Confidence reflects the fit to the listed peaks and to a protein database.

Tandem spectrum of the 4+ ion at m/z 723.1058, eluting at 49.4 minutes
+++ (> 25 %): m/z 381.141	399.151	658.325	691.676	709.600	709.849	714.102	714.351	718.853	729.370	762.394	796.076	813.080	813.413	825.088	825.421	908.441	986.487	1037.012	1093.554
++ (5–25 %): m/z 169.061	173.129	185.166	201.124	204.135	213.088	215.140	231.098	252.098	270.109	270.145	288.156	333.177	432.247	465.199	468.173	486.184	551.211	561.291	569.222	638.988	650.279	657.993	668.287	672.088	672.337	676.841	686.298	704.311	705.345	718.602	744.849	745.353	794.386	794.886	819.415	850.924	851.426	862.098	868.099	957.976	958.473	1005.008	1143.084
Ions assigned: y12^2 (744.849); y13^2 (794.386); y14^2 (850.924); y15^2 (908.441); y16^2 (957.976); y16^3 (638.988); y17^2 (986.487); y17^3 (657.993); y18^2 (1037.012); y18^3 (691.676); y19^2 (1093.554); y19^3 (729.370); y20^2 (1143.084); y20^3 (762.394); y21^3 (796.076); y22^3 (825.088); y23^3 (868.099); b7 (704.311); y18-CH4SO^2 (1005.008); b2-H2O (169.061); b3-H2O (270.109); b4-H2O (399.151); b5-H2O (486.184); b7-H2O (686.298); p-H2O^4 (718.602); p-NH3^4 (718.853); internal-TV-CO (173.129); internal-TV (201.124); internal-TE-H2O (213.088); internal-IT (215.140); internal-TE (231.098); internal-STV-H2O (270.145); internal-STV (288.156); internal-ETSF (465.199); y17^3 isotope (658.325); y12^2 isotope (745.353); y13^2 isotope (794.886); y22^3 isotope (825.421); y14^2 isotope (851.426); y16^2 isotope (958.473)
Possible peptides:
1. EGTESTVITGVDIVM(ox)NHHLQETSFTK [0.90]
Chemical formula: C123H197N33O45S | Theoretical neutral mass: 2888.3862 Da | Error: +2.7 ppm | Matched intensity: 66% | Taxon: Homo sapiens | Order not shown by the fragments: E1-T3, M15-K26

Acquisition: The material is from Homo sapiens. Fragmentation was carried out by HCD.